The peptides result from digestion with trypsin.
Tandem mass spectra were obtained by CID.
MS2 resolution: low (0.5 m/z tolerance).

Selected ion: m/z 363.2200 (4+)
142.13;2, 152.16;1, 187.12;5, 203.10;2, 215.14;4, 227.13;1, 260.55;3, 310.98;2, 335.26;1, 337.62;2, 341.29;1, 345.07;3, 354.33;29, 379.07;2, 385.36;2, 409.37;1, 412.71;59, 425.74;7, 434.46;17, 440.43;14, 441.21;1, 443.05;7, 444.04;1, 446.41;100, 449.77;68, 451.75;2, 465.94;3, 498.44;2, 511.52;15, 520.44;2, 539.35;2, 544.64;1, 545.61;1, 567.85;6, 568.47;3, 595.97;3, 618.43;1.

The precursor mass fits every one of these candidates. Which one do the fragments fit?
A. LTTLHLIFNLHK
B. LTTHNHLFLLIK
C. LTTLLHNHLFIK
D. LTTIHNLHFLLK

LTTIHNLHFLLK, choice D.

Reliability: 99%
Annotated peaks:
b2: 215.14
b9-H2O^3+ or b9-NH3^3+: 354.33
y10^3+: 412.71
y7-NH3^2+: 434.46
y11-H2O^3+: 440.43
y7^2+: 443.05
y11^3+: 446.41
b8^2+: 465.94
y8^2+: 511.52
b9^2+: 539.35
y9^2+: 567.85
b10^2+: 595.97